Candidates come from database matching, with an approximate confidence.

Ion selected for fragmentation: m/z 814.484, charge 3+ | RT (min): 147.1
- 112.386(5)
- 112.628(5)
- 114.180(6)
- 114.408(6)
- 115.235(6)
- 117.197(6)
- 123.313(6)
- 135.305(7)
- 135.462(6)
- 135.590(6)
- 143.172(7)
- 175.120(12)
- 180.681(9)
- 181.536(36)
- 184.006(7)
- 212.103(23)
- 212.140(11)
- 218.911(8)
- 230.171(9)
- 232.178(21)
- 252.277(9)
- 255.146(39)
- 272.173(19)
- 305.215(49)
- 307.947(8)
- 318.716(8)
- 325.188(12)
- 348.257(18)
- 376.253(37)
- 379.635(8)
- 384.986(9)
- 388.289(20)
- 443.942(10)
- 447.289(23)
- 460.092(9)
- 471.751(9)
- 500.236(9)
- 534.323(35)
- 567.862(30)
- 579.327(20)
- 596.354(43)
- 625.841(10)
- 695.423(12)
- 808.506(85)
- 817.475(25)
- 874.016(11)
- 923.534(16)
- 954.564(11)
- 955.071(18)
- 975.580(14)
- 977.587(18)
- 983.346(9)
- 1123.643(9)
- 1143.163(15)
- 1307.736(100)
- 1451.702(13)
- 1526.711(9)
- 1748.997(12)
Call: (tmtpro)-AASPAK(tmtpro)PSSLDLVPNLPR
Confidence: 99%
Elemental formula: C97[13C]14H187N25[15N]4O31 | Monoisotopic mass: 2440.4299 Da | Intensity explained: 65% | Backbone bonds with an ion: 11 of 17 | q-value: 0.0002 | From protein: Synaptopodin (Synpo, Q8CC35) | Species: Mus musculus | Order taken from the database: P4-K6, P7-S8, S9-L10, P14-L16
Marked peaks: 175.12: y1+, 272.17: y2+, 596.35: y5+, 695.42: y6+, 808.51: y7+, 923.53: y8+, 1123.64: y10+, 1307.74: y12+, 954.56: y15++, 376.25: b1+, 447.29: b2+, 534.32: b3+, 567.86: b6++, 817.48: b11++, 874.02: b12++, 255.15: y2-NH3+, 579.33: y5-NH3+, 348.26: a1+, 212.10: int. PN, 325.19: int. PNL, 500.24: int. PSSLD, 305.22: intact tag, 955.07: y15++ isotope

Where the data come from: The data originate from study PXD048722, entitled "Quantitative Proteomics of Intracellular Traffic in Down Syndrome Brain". Sample: Mus musculus. Sample details: strain: Ts65Dn x B6C3F1 offspring; material: cerebral cortex synaptic fraction; extract: Triton-insoluble synaptic fraction. Digestion of the proteins employed trypsin. MS used: Orbitrap Fusion.